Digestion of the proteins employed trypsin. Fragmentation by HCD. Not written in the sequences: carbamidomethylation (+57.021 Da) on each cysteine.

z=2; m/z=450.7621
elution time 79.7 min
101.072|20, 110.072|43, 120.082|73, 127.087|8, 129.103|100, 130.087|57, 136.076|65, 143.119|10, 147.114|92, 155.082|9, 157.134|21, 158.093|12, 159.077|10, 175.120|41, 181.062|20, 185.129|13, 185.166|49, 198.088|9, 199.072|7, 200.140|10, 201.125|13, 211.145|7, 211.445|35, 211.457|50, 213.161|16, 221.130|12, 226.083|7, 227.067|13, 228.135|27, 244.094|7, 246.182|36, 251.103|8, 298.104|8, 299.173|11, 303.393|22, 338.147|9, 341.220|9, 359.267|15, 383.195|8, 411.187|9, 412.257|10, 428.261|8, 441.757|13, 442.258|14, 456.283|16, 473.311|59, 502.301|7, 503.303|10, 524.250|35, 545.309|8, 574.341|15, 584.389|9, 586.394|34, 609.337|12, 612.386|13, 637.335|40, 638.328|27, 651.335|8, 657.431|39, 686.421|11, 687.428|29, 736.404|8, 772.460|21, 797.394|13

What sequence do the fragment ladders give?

The uncharged mass of the precursor at m/z 450.7621 (2+) is 899.510 Da.

y series (read from the C-terminus; start 19.018, water plus a proton):
y1 147.114: +128.096 = K
y2 246.182: +99.068 = V
y3 359.267: +113.085 = L/I
y4 473.311: +114.044 = N
y5 586.394: +113.083 = L/I
y6 657.431: +71.037 = A
y7 772.460: +115.029 = D
Step from the final y ion to the whole peptide (MH+): 128.06 = Q

The matching sequence is QDALNLVK, which has a calculated mass of 899.508 Da. Note that the steps do not separate L from I.

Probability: 99%
Marked peaks: y1-H2O = 129.103 | y1 = 147.114 | y4 = 473.311 | y1-NH3 = 130.087 | b6-H2O = 637.335 | y6 = 657.431 | y2 = 246.182 | b5-H2O = 524.250 | y5 = 586.394 | y7 = 772.460 | a1 = 101.072 | y4-NH3 = 456.283 | y3 = 359.267 | b2-NH3 = 227.067 | precursor-H2O++ = 441.757 | int ALN = 299.173 | int ALNL = 412.257 | int LNL = 341.220 | b4-NH3 = 411.187 | b7-H2O = 736.404 | b3-NH3 = 298.104 | b2-H2O = 226.083 | b2 = 244.094